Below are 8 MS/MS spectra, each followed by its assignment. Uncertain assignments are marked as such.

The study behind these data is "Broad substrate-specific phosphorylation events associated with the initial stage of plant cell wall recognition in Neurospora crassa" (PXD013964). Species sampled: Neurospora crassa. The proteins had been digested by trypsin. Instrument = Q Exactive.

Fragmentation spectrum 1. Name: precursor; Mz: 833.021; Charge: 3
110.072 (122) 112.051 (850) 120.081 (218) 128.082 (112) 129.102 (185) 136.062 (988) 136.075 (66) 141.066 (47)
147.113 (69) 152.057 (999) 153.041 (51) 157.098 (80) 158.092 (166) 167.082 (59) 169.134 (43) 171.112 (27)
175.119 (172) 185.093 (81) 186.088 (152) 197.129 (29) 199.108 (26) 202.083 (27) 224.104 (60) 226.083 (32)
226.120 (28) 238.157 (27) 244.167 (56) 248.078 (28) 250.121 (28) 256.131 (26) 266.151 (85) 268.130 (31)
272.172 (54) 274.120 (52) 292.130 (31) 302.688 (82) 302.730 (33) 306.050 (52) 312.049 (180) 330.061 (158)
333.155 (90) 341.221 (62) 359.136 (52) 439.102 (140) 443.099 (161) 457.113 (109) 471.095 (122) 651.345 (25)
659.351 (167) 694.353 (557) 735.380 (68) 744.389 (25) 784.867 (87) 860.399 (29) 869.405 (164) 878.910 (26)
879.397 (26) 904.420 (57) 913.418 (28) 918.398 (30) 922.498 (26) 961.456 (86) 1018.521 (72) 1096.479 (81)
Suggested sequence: NAFGSPSPGSGSGHGSASGS[+79.9663]APGSATAR with an M+1 precursor
Certainty: 0.15
Other possibilities: NAFGSPSPGSGSGHGSAS[+79.9663]GSAPGSATAR with an M+1 precursor, probability 0.10; NAFGSPSPGSGSGHGS[+79.9663]ASGSAPGSATAR with an M+1 precursor, probability 0.05; something else, probability 0.70
The peaks do not settle the modification site.
Measured neutral mass: 2496.041 Da (M+1 peak)
Annotation for the leading candidate:
110.072 (122)[imm H] 112.051 (850)[?] 120.081 (218)[imm F] 128.082 (112)[?] 129.102 (185)[?] 136.062 (988)[?] 136.075 (66)[?] 141.066 (47)[?]
147.113 (69)[?] 152.057 (999)[?] 153.041 (51)[?] 157.098 (80)[?] 158.092 (166)[a2] 167.082 (59)[?] 169.134 (43)[?] 171.112 (27)[?]
175.119 (172)[y1] 185.093 (81)[?] 186.088 (152)[b2] 197.129 (29)[?] 199.108 (26)[?] 202.083 (27)[?] 224.104 (60)[?] 226.083 (32)[?]
226.120 (28)[?] 238.157 (27)[?] 244.167 (56)[?] 248.078 (28)[?] 250.121 (28)[?] 256.131 (26)[?] 266.151 (85)[?] 268.130 (31)[?]
272.172 (54)[?] 274.120 (52)[?] 292.130 (31)[?] 302.688 (82)[?] 302.730 (33)[?] 306.050 (52)[?] 312.049 (180)[?] 330.061 (158)[?]
333.155 (90)[b3] 341.221 (62)[?] 359.136 (52)[?] 439.102 (140)[?] 443.099 (161)[?] 457.113 (109)[?] 471.095 (122)[?] 651.345 (25)[?]
659.351 (167)[y7] 694.353 (557)[?] 735.380 (68)[?] 744.389 (25)[?] 784.867 (87)[?] 860.399 (29)[?] 869.405 (164)[y21-98^2] 878.910 (26)[?]
879.397 (26)[?] 904.420 (57)[?] 913.418 (28)[?] 918.398 (30)[y21^2] 922.498 (26)[?] 961.456 (86)[y23-98^2] 1018.521 (72)[?] 1096.479 (81)[?]

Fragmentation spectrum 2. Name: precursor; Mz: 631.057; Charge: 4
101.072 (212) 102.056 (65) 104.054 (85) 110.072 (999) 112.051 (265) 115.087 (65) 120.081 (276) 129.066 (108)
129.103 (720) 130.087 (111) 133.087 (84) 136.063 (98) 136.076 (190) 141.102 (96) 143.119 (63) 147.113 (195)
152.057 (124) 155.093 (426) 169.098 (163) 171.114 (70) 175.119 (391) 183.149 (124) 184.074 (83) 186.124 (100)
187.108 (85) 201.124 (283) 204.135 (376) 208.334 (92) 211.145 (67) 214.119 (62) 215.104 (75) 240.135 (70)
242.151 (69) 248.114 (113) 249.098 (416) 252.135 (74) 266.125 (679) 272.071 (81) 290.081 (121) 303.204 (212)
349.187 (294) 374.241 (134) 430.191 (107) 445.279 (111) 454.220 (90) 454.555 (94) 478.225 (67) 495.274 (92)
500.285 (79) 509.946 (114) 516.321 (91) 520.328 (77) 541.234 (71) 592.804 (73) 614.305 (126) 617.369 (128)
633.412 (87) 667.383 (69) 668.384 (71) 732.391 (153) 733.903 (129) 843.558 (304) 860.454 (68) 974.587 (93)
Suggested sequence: HQPPAT[+79.9663]PGREHTSALQDTAAAVGK with an M+1 precursor
Certainty: 0.75
Other possibilities: HQPPATPGREHTS[+79.9663]ALQDTAAAVGK with an M+1 precursor, probability 0.15; HQPPATPGREHT[+79.9663]SALQDTAAAVGK with an M+1 precursor, probability 0.10
The peaks do not settle the modification site.
Measured neutral mass: 2520.199 Da (M+1 peak)
Annotation for the leading candidate:
101.072 (212)[imm Q] 102.056 (65)[imm E] 104.054 (85)[?] 110.072 (999)[imm H] 112.051 (265)[?] 115.087 (65)[?] 120.081 (276)[?] 129.066 (108)[?]
129.103 (720)[y1-18] 130.087 (111)[y1-17] 133.087 (84)[?] 136.063 (98)[?] 136.076 (190)[?] 141.102 (96)[?] 143.119 (63)[?] 147.113 (195)[y1]
152.057 (124)[?] 155.093 (426)[?] 169.098 (163)[?] 171.114 (70)[?] 175.119 (391)[?] 183.149 (124)[?] 184.074 (83)[?] 186.124 (100)[y2-18]
187.108 (85)[y2-17] 201.124 (283)[?] 204.135 (376)[y2] 208.334 (92)[?] 211.145 (67)[?] 214.119 (62)[int AAA] 215.104 (75)[?] 240.135 (70)[?]
242.151 (69)[int AAV] 248.114 (113)[b2-18] 249.098 (416)[b2-17] 252.135 (74)[?] 266.125 (679)[b2] 272.071 (81)[?] 290.081 (121)[?] 303.204 (212)[y3]
349.187 (294)[?] 374.241 (134)[y4] 430.191 (107)[b11^3] 445.279 (111)[y5] 454.220 (90)[?] 454.555 (94)[?] 478.225 (67)[?] 495.274 (92)[?]
500.285 (79)[?] 509.946 (114)[?] 516.321 (91)[y6] 520.328 (77)[?] 541.234 (71)[?] 592.804 (73)[?] 614.305 (126)[b6-98] 617.369 (128)[y7]
633.412 (87)[?] 667.383 (69)[?] 668.384 (71)[?] 732.391 (153)[y8] 733.903 (129)[?] 843.558 (304)[?] 860.454 (68)[y9] 974.587 (93)[?]

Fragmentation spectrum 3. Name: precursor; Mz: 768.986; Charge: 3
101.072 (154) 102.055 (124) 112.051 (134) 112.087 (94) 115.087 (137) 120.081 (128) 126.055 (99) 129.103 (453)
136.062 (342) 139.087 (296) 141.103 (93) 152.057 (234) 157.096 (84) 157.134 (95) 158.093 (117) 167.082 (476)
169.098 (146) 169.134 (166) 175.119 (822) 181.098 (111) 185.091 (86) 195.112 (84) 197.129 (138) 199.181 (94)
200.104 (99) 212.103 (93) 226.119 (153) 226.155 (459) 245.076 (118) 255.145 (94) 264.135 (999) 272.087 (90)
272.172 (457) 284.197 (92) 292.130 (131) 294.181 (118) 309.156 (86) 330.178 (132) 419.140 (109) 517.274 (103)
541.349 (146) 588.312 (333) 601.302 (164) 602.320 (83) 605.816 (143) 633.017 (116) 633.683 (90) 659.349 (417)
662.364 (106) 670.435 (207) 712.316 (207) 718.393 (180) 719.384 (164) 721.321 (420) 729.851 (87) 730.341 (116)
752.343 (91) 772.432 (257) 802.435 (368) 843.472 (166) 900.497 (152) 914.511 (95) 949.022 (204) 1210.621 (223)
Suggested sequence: SSDEPT[+79.9663]PTS[+79.9663]AEQAALAAQVDR with an M+1 precursor
Certainty: 0.45
Other possibilities: SSDEPT[+79.9663]PT[+79.9663]SAEQAALAAQVDR with an M+1 precursor, probability 0.20; SSDEPTPT[+79.9663]S[+79.9663]AEQAALAAQVDR with an M+1 precursor, probability 0.05; S[+79.9663]SDEPT[+79.9663]PTSAEQAALAAQVDR with an M+1 precursor, probability 0.05; something else, probability 0.25
The peaks do not settle the modification site.
Measured neutral mass: 2303.936 Da (M+1 peak)
Annotation for the leading candidate:
101.072 (154)[imm Q] 102.055 (124)[imm E] 112.051 (134)[?] 112.087 (94)[imm R-17] 115.087 (137)[?] 120.081 (128)[?] 126.055 (99)[?] 129.103 (453)[?]
136.062 (342)[?] 139.087 (296)[?] 141.103 (93)[?] 152.057 (234)[?] 157.096 (84)[?] 157.134 (95)[?] 158.093 (117)[y1-17] 167.082 (476)[?]
169.098 (146)[?] 169.134 (166)[?] 175.119 (822)[y1] 181.098 (111)[?] 185.091 (86)[?] 195.112 (84)[y3^2] 197.129 (138)[?] 199.181 (94)[?]
200.104 (99)[?] 212.103 (93)[?] 226.119 (153)[?] 226.155 (459)[?] 245.076 (118)[?] 255.145 (94)[?] 264.135 (999)[?] 272.087 (90)[b3-18]
272.172 (457)[?] 284.197 (92)[?] 292.130 (131)[?] 294.181 (118)[?] 309.156 (86)[?] 330.178 (132)[y6^2] 419.140 (109)[b4] 517.274 (103)[y4]
541.349 (146)[?] 588.312 (333)[y5] 601.302 (164)[?] 602.320 (83)[?] 605.816 (143)[?] 633.017 (116)[?] 633.683 (90)[?] 659.349 (417)[y6]
662.364 (106)[?] 670.435 (207)[?] 712.316 (207)[?] 718.393 (180)[?] 719.384 (164)[?] 721.321 (420)[?] 729.851 (87)[?] 730.341 (116)[?]
752.343 (91)[?] 772.432 (257)[y7] 802.435 (368)[?] 843.472 (166)[y8] 900.497 (152)[?] 914.511 (95)[y9] 949.022 (204)[?] 1210.621 (223)[?]

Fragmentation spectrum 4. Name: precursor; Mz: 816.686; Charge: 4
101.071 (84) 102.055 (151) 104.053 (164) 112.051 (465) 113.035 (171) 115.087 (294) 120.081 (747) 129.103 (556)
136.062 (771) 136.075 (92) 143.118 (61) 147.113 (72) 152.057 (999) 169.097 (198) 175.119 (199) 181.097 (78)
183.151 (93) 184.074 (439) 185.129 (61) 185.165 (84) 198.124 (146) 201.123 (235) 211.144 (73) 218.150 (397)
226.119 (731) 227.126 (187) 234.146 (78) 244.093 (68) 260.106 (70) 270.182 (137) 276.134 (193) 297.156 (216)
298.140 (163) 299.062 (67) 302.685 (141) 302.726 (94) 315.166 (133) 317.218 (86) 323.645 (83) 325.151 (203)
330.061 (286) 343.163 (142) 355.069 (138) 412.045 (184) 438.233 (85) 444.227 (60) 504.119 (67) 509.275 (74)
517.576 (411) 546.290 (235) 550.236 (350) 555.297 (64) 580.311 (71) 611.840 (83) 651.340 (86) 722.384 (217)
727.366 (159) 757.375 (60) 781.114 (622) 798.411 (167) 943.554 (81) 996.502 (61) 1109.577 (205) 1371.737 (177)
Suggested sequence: EGGVLGDVAPTILAAMGLPQPAEMTGQNLLVKA with an M+2 precursor
Certainty: 0.85
Other possibilities: something else, probability 0.15
PTMs: none
Measured neutral mass: 3262.715 Da (M+2 peak)
Annotation:
101.071 (84)[imm Q] 102.055 (151)[a1] 104.053 (164)[imm M] 112.051 (465)[?] 113.035 (171)[?] 115.087 (294)[?] 120.081 (747)[?] 129.103 (556)[?]
136.062 (771)[?] 136.075 (92)[?] 143.118 (61)[?] 147.113 (72)[?] 152.057 (999)[?] 169.097 (198)[?] 175.119 (199)[?] 181.097 (78)[?]
183.151 (93)[?] 184.074 (439)[?] 185.129 (61)[?] 185.165 (84)[?] 198.124 (146)[?] 201.123 (235)[y2-17] 211.144 (73)[?] 218.150 (397)[y2]
226.119 (731)[?] 227.126 (187)[?] 234.146 (78)[?] 244.093 (68)[b3] 260.106 (70)[?] 270.182 (137)[?] 276.134 (193)[?] 297.156 (216)[?]
298.140 (163)[?] 299.062 (67)[?] 302.685 (141)[?] 302.726 (94)[?] 315.166 (133)[a4] 317.218 (86)[y3] 323.645 (83)[?] 325.151 (203)[b4-18]
330.061 (286)[?] 343.163 (142)[b4] 355.069 (138)[?] 412.045 (184)[?] 438.233 (85)[b5-18] 444.227 (60)[?] 504.119 (67)[?] 509.275 (74)[?]
517.576 (411)[?] 546.290 (235)[?] 550.236 (350)[?] 555.297 (64)[?] 580.311 (71)[?] 611.840 (83)[?] 651.340 (86)[?] 722.384 (217)[?]
727.366 (159)[b8] 757.375 (60)[?] 781.114 (622)[?] 798.411 (167)[b9] 943.554 (81)[y9] 996.502 (61)[b11] 1109.577 (205)[b12] 1371.737 (177)[y13]

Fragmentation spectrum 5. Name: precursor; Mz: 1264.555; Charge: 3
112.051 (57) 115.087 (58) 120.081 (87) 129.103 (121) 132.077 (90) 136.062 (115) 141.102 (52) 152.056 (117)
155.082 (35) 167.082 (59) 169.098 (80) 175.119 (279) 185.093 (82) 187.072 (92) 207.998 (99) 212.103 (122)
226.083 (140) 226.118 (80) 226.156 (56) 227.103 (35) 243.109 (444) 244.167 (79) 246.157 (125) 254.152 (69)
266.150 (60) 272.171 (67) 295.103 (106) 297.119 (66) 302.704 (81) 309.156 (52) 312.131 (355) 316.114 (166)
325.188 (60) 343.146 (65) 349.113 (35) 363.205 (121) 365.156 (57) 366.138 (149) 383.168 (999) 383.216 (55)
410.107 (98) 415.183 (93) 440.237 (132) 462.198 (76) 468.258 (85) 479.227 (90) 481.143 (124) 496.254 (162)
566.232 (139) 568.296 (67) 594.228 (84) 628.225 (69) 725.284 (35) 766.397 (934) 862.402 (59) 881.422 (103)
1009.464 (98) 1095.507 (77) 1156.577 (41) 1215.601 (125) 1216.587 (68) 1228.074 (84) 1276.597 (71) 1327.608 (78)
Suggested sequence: NQS[+79.9663]AIPNMGMGGPPPAPSAGASGSTFGNFQDPTQGHAR with an M+2 precursor
Certainty: 0.70
Other possibilities: NQS[+79.9663]AIPN[+0.9840]MGMGGPPPAPSAGASGSTFGNFQDPTQGHAR with an M+1 precursor, probability 0.20
The extra dalton could be deamidation or an isotope peak.
Measured neutral mass: 3790.643 Da (M+2 peak)
Annotation for the leading candidate:
112.051 (57)[?] 115.087 (58)[?] 120.081 (87)[imm F] 129.103 (121)[?] 132.077 (90)[?] 136.062 (115)[?] 141.102 (52)[int PA-28] 152.056 (117)[?]
155.082 (35)[int GP] 167.082 (59)[int PS-18] 169.098 (80)[int PA] 175.119 (279)[y1] 185.093 (82)[int PS] 187.072 (92)[?] 207.998 (99)[?] 212.103 (122)[int PN]
226.083 (140)[b2-17] 226.118 (80)[?] 226.156 (56)[?] 227.103 (35)[?] 243.109 (444)[b2] 244.167 (79)[?] 246.157 (125)[y2] 254.152 (69)[?]
266.150 (60)[int PPA] 272.171 (67)[?] 295.103 (106)[?] 297.119 (66)[?] 302.704 (81)[?] 309.156 (52)[int GGPP] 312.131 (355)[b3-98] 316.114 (166)[?]
325.188 (60)[int IPN] 343.146 (65)[int PNM] 349.113 (35)[?] 363.205 (121)[int PPPA] 365.156 (57)[?] 366.138 (149)[?] 383.168 (999)[b4-98] 383.216 (55)[y3]
410.107 (98)[b3] 415.183 (93)[?] 440.237 (132)[y4] 462.198 (76)[?] 468.258 (85)[?] 479.227 (90)[?] 481.143 (124)[b4] 496.254 (162)[b5-98]
566.232 (139)[a5] 568.296 (67)[y5] 594.228 (84)[b5] 628.225 (69)[?] 725.284 (35)[?] 766.397 (934)[y7] 862.402 (59)[?] 881.422 (103)[y8]
1009.464 (98)[?] 1095.507 (77)[y22^2] 1156.577 (41)[?] 1215.601 (125)[?] 1216.587 (68)[?] 1228.074 (84)[y25^2] 1276.597 (71)[y26^2] 1327.608 (78)[y12]

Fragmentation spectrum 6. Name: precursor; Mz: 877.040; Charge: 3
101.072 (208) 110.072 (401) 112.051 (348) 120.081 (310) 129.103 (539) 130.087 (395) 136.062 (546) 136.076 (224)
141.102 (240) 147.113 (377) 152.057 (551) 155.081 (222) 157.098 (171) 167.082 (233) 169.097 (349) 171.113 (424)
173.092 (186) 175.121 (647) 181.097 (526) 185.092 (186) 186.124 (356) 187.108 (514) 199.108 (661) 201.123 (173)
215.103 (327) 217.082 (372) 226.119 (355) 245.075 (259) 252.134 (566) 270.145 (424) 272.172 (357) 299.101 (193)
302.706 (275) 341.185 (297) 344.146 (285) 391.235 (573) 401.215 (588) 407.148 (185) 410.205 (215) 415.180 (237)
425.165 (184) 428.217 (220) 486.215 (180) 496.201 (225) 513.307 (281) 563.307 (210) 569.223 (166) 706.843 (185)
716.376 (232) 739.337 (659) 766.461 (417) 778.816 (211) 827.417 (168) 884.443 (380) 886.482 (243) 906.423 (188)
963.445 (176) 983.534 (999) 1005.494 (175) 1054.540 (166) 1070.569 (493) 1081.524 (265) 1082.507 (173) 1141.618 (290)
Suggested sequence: DVEAAT[+79.9663]PPSGDDSSTLVEEQEPFK with an M+1 precursor
Certainty: 0.35
Other possibilities: DVEAATPPSGDDSS[+79.9663]TLVEEQEPFK with an M+1 precursor, probability 0.15; DVEAATPPSGDDSST[+79.9663]LVEEQEPFK with an M+1 precursor, probability 0.15; DVEAATPPSGDDS[+79.9663]STLVEEQEPFK with an M+1 precursor, probability 0.10; something else, probability 0.25
The peaks do not settle the modification site.
Measured neutral mass: 2628.098 Da (M+1 peak)
Annotation for the leading candidate:
101.072 (208)[imm Q] 110.072 (401)[?] 112.051 (348)[?] 120.081 (310)[imm F] 129.103 (539)[y1-18] 130.087 (395)[y1-17] 136.062 (546)[?] 136.076 (224)[?]
141.102 (240)[?] 147.113 (377)[y1] 152.057 (551)[?] 155.081 (222)[?] 157.098 (171)[?] 167.082 (233)[?] 169.097 (349)[?] 171.113 (424)[?]
173.092 (186)[?] 175.121 (647)[?] 181.097 (526)[?] 185.092 (186)[?] 186.124 (356)[?] 187.108 (514)[a2] 199.108 (661)[?] 201.123 (173)[?]
215.103 (327)[b2] 217.082 (372)[?] 226.119 (355)[?] 245.075 (259)[?] 252.134 (566)[?] 270.145 (424)[?] 272.172 (357)[?] 299.101 (193)[?]
302.706 (275)[?] 341.185 (297)[?] 344.146 (285)[b3] 391.235 (573)[y3] 401.215 (588)[?] 407.148 (185)[?] 410.205 (215)[?] 415.180 (237)[b4]
425.165 (184)[?] 428.217 (220)[?] 486.215 (180)[?] 496.201 (225)[?] 513.307 (281)[?] 563.307 (210)[?] 569.223 (166)[?] 706.843 (185)[?]
716.376 (232)[?] 739.337 (659)[?] 766.461 (417)[?] 778.816 (211)[?] 827.417 (168)[?] 884.443 (380)[?] 886.482 (243)[?] 906.423 (188)[y7]
963.445 (176)[?] 983.534 (999)[?] 1005.494 (175)[y8] 1054.540 (166)[?] 1070.569 (493)[?] 1081.524 (265)[?] 1082.507 (173)[?] 1141.618 (290)[?]

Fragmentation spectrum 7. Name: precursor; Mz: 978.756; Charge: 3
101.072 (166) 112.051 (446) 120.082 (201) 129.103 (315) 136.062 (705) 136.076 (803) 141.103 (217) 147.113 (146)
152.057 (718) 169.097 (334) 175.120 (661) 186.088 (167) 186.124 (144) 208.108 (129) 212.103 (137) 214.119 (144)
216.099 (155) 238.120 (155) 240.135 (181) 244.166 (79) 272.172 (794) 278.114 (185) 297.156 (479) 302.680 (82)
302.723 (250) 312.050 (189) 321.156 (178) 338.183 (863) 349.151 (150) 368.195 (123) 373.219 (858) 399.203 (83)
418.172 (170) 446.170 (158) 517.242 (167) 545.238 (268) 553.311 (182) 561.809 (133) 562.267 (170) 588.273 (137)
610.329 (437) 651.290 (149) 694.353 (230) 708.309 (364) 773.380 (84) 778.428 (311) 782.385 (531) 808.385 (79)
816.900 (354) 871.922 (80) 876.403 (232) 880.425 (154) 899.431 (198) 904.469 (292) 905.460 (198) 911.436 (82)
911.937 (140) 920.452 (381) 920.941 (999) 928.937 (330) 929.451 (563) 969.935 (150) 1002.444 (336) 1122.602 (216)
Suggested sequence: GGAYNVATTNPAQASSDNLGS[+79.9663]PAGPT[+79.9663]PTR with an M+2 precursor
Certainty: 0.85
Other possibilities: something else, probability 0.15
PTMs: phosphorylation on S21 and phosphorylation on T26
Measured neutral mass: 2933.246 Da (M+2 peak)
Annotation:
101.072 (166)[imm Q] 112.051 (446)[?] 120.082 (201)[?] 129.103 (315)[?] 136.062 (705)[?] 136.076 (803)[imm Y] 141.103 (217)[?] 147.113 (146)[?]
152.057 (718)[?] 169.097 (334)[?] 175.120 (661)[y1] 186.088 (167)[b3] 186.124 (144)[?] 208.108 (129)[?] 212.103 (137)[?] 214.119 (144)[?]
216.099 (155)[?] 238.120 (155)[?] 240.135 (181)[?] 244.166 (79)[?] 272.172 (794)[?] 278.114 (185)[?] 297.156 (479)[int PAQ] 302.680 (82)[?]
302.723 (250)[?] 312.050 (189)[?] 321.156 (178)[a4] 338.183 (863)[?] 349.151 (150)[b4] 368.195 (123)[int PAQA] 373.219 (858)[y3] 399.203 (83)[?]
418.172 (170)[?] 446.170 (158)[b5-17] 517.242 (167)[?] 545.238 (268)[b6-17] 553.311 (182)[y5-98] 561.809 (133)[?] 562.267 (170)[b6] 588.273 (137)[?]
610.329 (437)[y6-98] 651.290 (149)[y5] 694.353 (230)[?] 708.309 (364)[y6] 773.380 (84)[?] 778.428 (311)[y8-98] 782.385 (531)[?] 808.385 (79)[?]
816.900 (354)[?] 871.922 (80)[?] 876.403 (232)[y8] 880.425 (154)[?] 899.431 (198)[?] 904.469 (292)[?] 905.460 (198)[?] 911.436 (82)[?]
911.937 (140)[?] 920.452 (381)[?] 920.941 (999)[?] 928.937 (330)[?] 929.451 (563)[?] 969.935 (150)[?] 1002.444 (336)[y10-98] 1122.602 (216)[?]

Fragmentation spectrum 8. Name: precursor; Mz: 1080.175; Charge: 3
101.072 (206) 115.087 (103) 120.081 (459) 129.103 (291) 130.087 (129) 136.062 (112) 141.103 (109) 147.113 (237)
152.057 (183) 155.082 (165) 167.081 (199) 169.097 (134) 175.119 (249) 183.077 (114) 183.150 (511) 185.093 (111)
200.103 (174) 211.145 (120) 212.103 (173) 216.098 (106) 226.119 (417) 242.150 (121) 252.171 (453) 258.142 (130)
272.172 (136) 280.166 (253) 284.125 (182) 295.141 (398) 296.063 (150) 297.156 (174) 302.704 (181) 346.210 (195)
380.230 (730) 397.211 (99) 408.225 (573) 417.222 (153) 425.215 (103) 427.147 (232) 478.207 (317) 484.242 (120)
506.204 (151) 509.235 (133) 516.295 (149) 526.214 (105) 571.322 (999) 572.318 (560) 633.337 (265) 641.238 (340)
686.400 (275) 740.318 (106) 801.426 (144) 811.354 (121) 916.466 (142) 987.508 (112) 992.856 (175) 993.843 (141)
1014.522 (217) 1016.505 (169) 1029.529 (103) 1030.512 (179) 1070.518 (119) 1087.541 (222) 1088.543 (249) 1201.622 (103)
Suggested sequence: KSQGFNQS[+79.9663]PNPLSADLTTNQDLDGIVNQR with an M+1 precursor
Certainty: 0.45
Other possibilities: KS[+79.9663]QGFNQSPNPLSADLTTNQDLDGIVNQR with an M+1 precursor, probability 0.20; KS[+79.9663]QGFNQSPNPLSADLTTN[+0.9840]QDLDGIVNQR, probability 0.05; something else, probability 0.30
Measured neutral mass: 3237.503 Da (M+1 peak)
Annotation for the leading candidate:
101.072 (206)[imm Q] 115.087 (103)[?] 120.081 (459)[imm F] 129.103 (291)[?] 130.087 (129)[?] 136.062 (112)[?] 141.103 (109)[?] 147.113 (237)[?]
152.057 (183)[?] 155.082 (165)[?] 167.081 (199)[?] 169.097 (134)[?] 175.119 (249)[y1] 183.077 (114)[?] 183.150 (511)[?] 185.093 (111)[?]
200.103 (174)[?] 211.145 (120)[?] 212.103 (173)[?] 216.098 (106)[?] 226.119 (417)[?] 242.150 (121)[?] 252.171 (453)[?] 258.142 (130)[?]
272.172 (136)[?] 280.166 (253)[?] 284.125 (182)[?] 295.141 (398)[?] 296.063 (150)[?] 297.156 (174)[?] 302.704 (181)[?] 346.210 (195)[?]
380.230 (730)[?] 397.211 (99)[?] 408.225 (573)[?] 417.222 (153)[y3] 425.215 (103)[?] 427.147 (232)[?] 478.207 (317)[?] 484.242 (120)[?]
506.204 (151)[?] 509.235 (133)[?] 516.295 (149)[y4] 526.214 (105)[?] 571.322 (999)[?] 572.318 (560)[?] 633.337 (265)[?] 641.238 (340)[?]
686.400 (275)[y6] 740.318 (106)[?] 801.426 (144)[y7] 811.354 (121)[?] 916.466 (142)[?] 987.508 (112)[?] 992.856 (175)[?] 993.843 (141)[?]
1014.522 (217)[?] 1016.505 (169)[?] 1029.529 (103)[y9] 1030.512 (179)[?] 1070.518 (119)[b10-98] 1087.541 (222)[?] 1088.543 (249)[?] 1201.622 (103)[?]